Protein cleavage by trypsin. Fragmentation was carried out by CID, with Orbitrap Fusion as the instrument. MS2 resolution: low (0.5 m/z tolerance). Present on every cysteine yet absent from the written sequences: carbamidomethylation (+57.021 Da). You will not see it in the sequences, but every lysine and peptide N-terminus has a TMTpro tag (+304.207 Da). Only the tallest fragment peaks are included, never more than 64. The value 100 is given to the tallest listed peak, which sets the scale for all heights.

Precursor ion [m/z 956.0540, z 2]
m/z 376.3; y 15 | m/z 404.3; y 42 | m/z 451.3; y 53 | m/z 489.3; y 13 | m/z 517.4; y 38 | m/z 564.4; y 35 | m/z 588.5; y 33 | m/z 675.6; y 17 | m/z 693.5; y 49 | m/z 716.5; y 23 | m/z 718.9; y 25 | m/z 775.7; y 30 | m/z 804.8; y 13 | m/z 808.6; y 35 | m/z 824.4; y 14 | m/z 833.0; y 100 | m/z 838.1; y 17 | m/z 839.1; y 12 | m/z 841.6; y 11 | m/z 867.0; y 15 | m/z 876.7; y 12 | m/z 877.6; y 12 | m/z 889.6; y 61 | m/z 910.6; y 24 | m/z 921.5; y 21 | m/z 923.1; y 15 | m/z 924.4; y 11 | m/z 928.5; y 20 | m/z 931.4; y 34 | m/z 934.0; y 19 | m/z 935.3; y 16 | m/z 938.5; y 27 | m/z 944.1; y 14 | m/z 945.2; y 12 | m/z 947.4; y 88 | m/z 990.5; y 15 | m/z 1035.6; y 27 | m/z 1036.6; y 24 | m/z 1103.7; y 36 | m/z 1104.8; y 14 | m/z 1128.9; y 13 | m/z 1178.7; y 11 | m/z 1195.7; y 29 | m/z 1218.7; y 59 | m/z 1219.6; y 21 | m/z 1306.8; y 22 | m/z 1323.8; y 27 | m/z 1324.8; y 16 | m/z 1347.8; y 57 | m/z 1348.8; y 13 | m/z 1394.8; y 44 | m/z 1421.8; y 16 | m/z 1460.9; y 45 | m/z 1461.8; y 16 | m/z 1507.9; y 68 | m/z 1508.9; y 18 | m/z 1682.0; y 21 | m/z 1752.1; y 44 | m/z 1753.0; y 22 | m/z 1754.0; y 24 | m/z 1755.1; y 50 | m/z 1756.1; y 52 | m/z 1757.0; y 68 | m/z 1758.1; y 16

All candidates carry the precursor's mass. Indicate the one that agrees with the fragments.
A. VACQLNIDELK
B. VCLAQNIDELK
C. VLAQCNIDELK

C - VLAQCNIDELK. b and y ions matched: 15 for A, 14 for B and 20 for C.

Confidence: 99%
Peak labels:
ion	m/z
precursor-H2O++	947.4
y10	1507.9
b8	1218.7
b9	1347.8
y1	451.3
y3	693.5
b10	1460.9
y9	1394.8
b1	404.3
b2	517.4
b7	1103.7
y4	808.6
y2	564.4
b3	588.5
y7	1195.7
y6	1035.6
y8	1323.8
b4	716.5
y8-NH3	1306.8
b8 M+1	1219.6
y10 M+1	1508.9
y3-H2O	675.6
b10 M+1	1461.8
y8 M+1	1324.8
a1	376.3
b6	990.5
b7 M+1	1104.8
a2	489.3
b9 M+1	1348.8
b5	876.7
y7-NH3	1178.7